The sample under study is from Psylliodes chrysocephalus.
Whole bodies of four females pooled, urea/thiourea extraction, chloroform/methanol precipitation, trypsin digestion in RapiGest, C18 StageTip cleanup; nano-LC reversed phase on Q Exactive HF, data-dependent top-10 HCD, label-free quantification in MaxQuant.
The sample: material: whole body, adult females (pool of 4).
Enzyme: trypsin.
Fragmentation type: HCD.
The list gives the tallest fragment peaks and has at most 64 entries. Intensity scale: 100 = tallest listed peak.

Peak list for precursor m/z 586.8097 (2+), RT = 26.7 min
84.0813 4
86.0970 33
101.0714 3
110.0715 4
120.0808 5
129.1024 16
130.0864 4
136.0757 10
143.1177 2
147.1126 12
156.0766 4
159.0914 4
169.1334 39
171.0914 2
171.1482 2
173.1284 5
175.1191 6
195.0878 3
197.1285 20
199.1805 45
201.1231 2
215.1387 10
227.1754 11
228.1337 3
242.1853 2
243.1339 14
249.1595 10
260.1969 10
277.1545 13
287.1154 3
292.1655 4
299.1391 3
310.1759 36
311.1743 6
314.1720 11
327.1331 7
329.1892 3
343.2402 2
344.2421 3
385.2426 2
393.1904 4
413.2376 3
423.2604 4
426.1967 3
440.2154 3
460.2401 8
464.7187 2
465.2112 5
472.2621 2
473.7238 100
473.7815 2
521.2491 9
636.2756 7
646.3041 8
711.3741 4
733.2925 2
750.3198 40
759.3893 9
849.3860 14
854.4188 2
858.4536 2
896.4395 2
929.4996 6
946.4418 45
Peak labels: y1 +R = 175.12, y3 +SM = 393.19, y4 +Q = 521.25, y5 +D = 636.28, y6 +N = 750.32, y7 +V = 849.39, y8 +P = 946.44, y8++ = 473.72, b2 +LI = 227.18, y6-NH3 = 733.29, y8-H2O++ = 464.72, y8-NH3++ = 465.21, a2 = 199.18, int. PV-CO = 169.13, int. PV = 197.13, int. PVND = 426.20, imm L/I = 86.10, imm Q = 101.07
Peptide: LIPVNDQSMR
Match confidence: 99%
Mods: none | Chemical formula: C49H85N15O16S | Calculated mass: 1171.6019 Da | Share of listed intensity explained: 59% | Cleavages seen: 7 of 9 | Source protein: Titin (PSYICH_LOCUS13344, A0A9P0D1M7) | Location: 3543-3552 | Organism: Psylliodes chrysocephalus | Observed mass: 1171.605 Da | Order taken from the database: S8-M9